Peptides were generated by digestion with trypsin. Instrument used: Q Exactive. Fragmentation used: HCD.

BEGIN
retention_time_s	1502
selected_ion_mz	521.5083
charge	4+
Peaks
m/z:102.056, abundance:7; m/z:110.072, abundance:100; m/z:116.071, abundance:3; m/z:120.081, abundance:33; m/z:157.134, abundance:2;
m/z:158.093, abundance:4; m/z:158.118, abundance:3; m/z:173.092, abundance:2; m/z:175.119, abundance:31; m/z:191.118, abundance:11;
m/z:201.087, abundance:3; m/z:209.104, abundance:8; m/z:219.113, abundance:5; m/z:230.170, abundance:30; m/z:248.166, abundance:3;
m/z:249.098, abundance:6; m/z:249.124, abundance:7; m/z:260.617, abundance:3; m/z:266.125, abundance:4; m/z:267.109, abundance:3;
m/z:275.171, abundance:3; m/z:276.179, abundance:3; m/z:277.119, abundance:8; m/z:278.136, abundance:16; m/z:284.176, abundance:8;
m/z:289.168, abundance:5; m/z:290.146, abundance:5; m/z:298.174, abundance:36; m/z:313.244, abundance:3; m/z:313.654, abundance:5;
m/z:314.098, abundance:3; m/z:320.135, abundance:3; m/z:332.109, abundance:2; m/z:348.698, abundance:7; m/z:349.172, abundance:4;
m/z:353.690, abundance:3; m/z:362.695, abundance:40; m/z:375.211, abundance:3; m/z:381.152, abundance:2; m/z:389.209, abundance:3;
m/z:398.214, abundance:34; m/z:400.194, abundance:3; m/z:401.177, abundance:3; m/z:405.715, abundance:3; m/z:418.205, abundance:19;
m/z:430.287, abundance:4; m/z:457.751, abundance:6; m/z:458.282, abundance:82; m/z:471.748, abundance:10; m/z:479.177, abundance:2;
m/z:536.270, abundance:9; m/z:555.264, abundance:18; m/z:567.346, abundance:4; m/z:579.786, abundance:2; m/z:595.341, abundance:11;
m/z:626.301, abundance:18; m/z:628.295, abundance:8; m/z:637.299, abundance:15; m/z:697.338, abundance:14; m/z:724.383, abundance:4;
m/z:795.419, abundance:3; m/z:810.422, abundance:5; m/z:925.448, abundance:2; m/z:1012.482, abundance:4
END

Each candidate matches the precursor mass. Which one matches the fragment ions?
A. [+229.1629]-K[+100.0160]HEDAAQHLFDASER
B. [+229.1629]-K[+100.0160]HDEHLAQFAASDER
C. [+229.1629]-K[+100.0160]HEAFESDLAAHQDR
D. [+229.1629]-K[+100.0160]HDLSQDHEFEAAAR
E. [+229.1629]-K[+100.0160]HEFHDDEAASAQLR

C, [+229.1629]-K[+100.0160]HEAFESDLAAHQDR. Series b and y, matched ions: 7 for A, 4 for B, 24 for C, 4 for D and 6 for E.

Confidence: very likely
Matched peaks: [(175.119, "y1"), (290.146, "y2"), (418.205, "y3"), (555.264, "y4"), (278.136, "y4^2+"), (626.301, "y5"), (313.654, "y5^2+"), (697.338, "y6"), (349.172, "y6^2+"), (810.422, "y7"), (405.715, "y7^2+"), (925.448, "y8"), (1012.482, "y9"), (458.282, "b1"), (595.341, "b2"), (298.174, "b2^2+"), (724.383, "b3"), (362.695, "b3^2+"), (795.419, "b4"), (398.214, "b4^2+"), (471.748, "b5^2+"), (536.270, "b6^2+"), (579.786, "b7^2+"), (637.299, "b8^2+"), (158.093, "y1-NH3"), (400.194, "y3-H2O"), (401.177, "y3-NH3"), (289.168, "b2-H2O^2+"), (353.690, "b3-H2O^2+"), (389.209, "b4-H2O^2+"), (628.295, "b8-H2O^2+"), (430.287, "a1"), (567.346, "a2"), (173.092, "EA-CO internal"), (191.118, "AF-CO internal"), (201.087, "EA internal"), (209.104, "AH internal"), (219.113, "AF internal"), (249.098, "HE-H2O internal"), (249.124, "FE-CO internal"), (266.125, "HQ internal"), (267.109, "HE internal"), (277.119, "FE internal"), (314.098, "ESD-H2O internal"), (332.109, "ESD internal"), (381.152, "HQD internal"), (479.177, "FESD internal"), (102.056, "immonium E"), (110.072, "immonium H"), (120.081, "immonium F"), (230.170, "intact tag")]